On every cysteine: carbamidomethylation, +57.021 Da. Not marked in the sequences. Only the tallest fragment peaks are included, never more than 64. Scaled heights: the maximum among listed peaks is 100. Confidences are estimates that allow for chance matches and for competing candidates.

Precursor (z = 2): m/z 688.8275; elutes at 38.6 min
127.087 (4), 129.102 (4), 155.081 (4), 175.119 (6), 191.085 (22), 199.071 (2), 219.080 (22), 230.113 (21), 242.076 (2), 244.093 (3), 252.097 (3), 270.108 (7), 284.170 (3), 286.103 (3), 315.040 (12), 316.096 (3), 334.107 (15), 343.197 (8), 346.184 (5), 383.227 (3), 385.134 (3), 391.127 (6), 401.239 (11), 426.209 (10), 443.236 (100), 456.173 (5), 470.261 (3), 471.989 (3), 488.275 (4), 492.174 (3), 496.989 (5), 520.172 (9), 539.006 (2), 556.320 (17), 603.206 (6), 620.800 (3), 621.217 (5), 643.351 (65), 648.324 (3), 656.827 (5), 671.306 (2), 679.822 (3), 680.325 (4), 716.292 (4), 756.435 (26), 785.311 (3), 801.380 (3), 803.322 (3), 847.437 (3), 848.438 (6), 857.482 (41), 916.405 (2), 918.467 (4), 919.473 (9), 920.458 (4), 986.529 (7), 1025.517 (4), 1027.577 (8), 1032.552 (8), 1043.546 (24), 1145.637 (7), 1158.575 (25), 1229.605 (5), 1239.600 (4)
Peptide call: M(ox)ADGETISLPGNR 0.99
Chemical formula: C55H93N17O22S
Calculated monoisotopic mass: 1375.6402 Da
Intensity explained: 73%
Bonds covered: 11 of 12
Taxon: Homo sapiens
Peak annotations: [(175.119, "y1"), (346.184, "y3"), (443.236, "y4"), (556.320, "y5"), (643.351, "y6"), (756.435, "y7"), (857.482, "y8"), (986.529, "y9"), (1043.546, "y10"), (1158.575, "y11"), (1229.605, "y12"), (219.080, "b2"), (334.107, "b3"), (391.127, "b4"), (520.172, "b5"), (621.217, "b6"), (426.209, "y4-NH3"), (155.081, "b2-CH4SO"), (270.108, "b3-CH4SO"), (316.096, "b3-H2O"), (456.173, "b5-CH4SO"), (603.206, "b6-H2O"), (716.292, "b7-H2O"), (803.322, "b8-H2O"), (916.405, "b9-H2O"), (191.085, "a2"), (492.174, "a5"), (656.827, "p-CH4SO(2+)"), (679.822, "p-H2O(2+)"), (244.093, "int ADG"), (680.325, "p-H2O(2+) M+1")]

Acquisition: Sampled organism(s): Homo sapiens. Fragmentation = HCD.